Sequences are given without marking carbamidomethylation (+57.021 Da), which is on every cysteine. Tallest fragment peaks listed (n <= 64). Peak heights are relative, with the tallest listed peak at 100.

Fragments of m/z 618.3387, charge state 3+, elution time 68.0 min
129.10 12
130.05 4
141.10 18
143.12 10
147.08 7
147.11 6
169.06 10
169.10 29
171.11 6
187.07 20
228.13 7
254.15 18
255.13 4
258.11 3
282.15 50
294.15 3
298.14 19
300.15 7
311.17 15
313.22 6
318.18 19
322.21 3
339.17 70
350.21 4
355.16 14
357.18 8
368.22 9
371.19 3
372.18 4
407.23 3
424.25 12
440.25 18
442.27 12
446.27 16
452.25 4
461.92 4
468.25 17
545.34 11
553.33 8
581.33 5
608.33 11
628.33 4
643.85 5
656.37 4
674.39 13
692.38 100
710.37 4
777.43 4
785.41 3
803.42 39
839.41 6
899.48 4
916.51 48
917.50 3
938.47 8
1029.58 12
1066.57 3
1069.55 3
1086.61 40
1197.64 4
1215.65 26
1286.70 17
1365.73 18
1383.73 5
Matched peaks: 147.11 = y1 +K, 318.18 = y3 +GN, 446.27 = y4 +K, 545.34 = y5 +V, 674.39 = y6 +E, 803.42 = y7 +E, 916.51 = y8 +L, 1029.58 = y9 +L, 1086.61 = y10 +G, 1215.65 = y11 +E, 608.33 = y11++, 1286.70 = y12 +A, 643.85 = y12++, 1383.73 = y13 +P, 692.38 = y13++, 777.43 = y15++ +GL, 187.07 = b2 +EG, 300.15 = b3 +L, 357.18 = b4 +G, 656.37 = y6-H2O, 785.41 = y7-H2O, 899.48 = y8-NH3, 1197.64 = y11-H2O, 1365.73 = y13-H2O, 169.06 = b2-H2O, 282.15 = b3-H2O, 339.17 = b4-H2O, 452.25 = b5-H2O, 141.10 = int. PA-CO, 143.12 = int. GL-CO, 169.10 = int. PA, 171.11 = int. GL, 228.13 = int. GLG, 258.11 = int. AEG, 298.14 = int. PAE, 355.16 = int. PAEG, 371.19 = int. AEGL, 372.18 = int. LEE, 468.25 = int. PAEGL, 581.33 = int. PAEGLL
Call: EGLGLPAEGLLEEVKGNK
Estimated confidence: confident
Could also be: -
Mods: none | Matched intensity: 80% | Bonds covered: 15 of 17 | From protein: DUF2470 domain-containing protein (SMACR_08284, A0A8S8ZFH0) | Protein positions: 126-143 | Measured neutral mass: 1851.994 Da

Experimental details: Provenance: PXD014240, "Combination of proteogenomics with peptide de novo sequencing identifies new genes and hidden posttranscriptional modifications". organism=Sordaria macrospora. Sample conditions: strain: R19027 (wild type); genotype: wild type; genome: PRJNA391581; material: mycelium; time: 7 days; medium: BMM liquid medium; method: trypsin digestion, pH 8. The protein sample was treated with trypsin for digestion.